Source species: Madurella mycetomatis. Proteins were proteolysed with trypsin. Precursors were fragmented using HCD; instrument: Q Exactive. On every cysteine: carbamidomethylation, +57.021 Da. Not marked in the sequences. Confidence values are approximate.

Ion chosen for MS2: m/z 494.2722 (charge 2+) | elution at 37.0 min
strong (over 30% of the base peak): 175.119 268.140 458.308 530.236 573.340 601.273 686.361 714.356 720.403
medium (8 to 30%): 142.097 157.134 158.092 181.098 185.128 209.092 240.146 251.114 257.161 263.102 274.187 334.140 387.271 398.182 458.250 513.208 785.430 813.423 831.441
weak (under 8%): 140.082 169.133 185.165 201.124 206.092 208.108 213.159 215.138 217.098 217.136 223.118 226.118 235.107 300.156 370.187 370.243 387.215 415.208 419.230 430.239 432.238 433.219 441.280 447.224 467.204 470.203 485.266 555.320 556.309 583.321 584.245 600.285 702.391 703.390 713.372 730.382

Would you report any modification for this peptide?
Yes. On the peptide: cyclisation to pyroglutamate on the N-terminus.

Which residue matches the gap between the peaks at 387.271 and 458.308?
Between the peaks lies a gap of 71.037, matching alanine (A), for which the residue mass is 71.037.

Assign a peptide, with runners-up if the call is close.
(-17.03)-QRFDAIVR (99%)

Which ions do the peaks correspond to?
157.134 is int(AI-CO) | 158.092 is y1-NH3 | 175.119 is y1 | 185.128 is int(AI) | 185.165 is int(IV-CO) | 213.159 is int(IV) | 235.107 is int(FD-CO) | 240.146 is a2 | 251.114 is b2-NH3 | 257.161 is y2-NH3 | 263.102 is int(FD) | 268.140 is b2 | 274.187 is y2 | 300.156 is int(DAI) | 334.140 is int(FDA) | 370.243 is y3-NH3 | 387.215 is a3 | 387.271 is y3 | 398.182 is b3-NH3 | 415.208 is b3 | 430.239 is y7-NH3²⁺ | 441.280 is y4-NH3 | 447.224 is int(FDAI) | 458.308 is y4 | 485.266 is prec-H2O²⁺ | 513.208 is b4-NH3 | 530.236 is b4 | 555.320 is y5-H2O | 556.309 is y5-NH3 | 573.340 is y5 | 584.245 is b5-NH3 | 601.273 is b5 | 686.361 is a6 | 702.391 is y6-H2O | 714.356 is b6 | 720.403 is y6 | 785.430 is a7 | 813.423 is b7

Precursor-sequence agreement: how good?
The theoretical m/z is 494.2722, which gives an error of +0.1 ppm.

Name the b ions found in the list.
b2, b3, b4, b5, b6 and b7.